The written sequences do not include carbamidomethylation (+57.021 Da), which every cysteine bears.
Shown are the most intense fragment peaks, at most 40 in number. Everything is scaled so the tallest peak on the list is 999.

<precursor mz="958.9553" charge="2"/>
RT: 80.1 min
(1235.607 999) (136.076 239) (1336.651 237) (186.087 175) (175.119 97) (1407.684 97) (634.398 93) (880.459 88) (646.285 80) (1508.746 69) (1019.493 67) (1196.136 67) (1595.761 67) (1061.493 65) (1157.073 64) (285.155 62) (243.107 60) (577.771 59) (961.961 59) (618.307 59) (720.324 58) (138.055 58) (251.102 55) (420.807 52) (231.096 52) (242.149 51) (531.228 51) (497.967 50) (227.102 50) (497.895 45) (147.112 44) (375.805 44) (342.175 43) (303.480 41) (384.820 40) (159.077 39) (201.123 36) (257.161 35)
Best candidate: ASYSTATPEEMDLAFKR [99%]
PTMs: none; Molecular formula: C83H129N21O29S; Monoisotopic mass: 1915.8986 Da; Error: -1.3 ppm; Matched intensity: 60%; Bonds covered: 9 of 16; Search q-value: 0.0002; Protein match: Kynurenine/alpha-aminoadipate aminotransferase, mitochondrial (MEDL_25957, A0A8S3RZ12); Location: 399-415; Taxon: Mytilus edulis; Measured neutral mass: 1915.896 Da
Assigned peaks: 1235.607: y10, 136.076: Imm-Y, 1336.651: y11, 175.119: y1, 1407.684: y12, 634.398: y5, 880.459: y7, 1508.746: y13, 1595.761: y14, 618.307: y10++, 251.102: internal SY, 227.102: internal PE, 159.077: b2

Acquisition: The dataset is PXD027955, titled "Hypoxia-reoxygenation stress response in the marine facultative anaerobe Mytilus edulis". The analysed material came from Mytilus edulis. Proteins were cut into peptides with trypsin. The instrument was Q Exactive.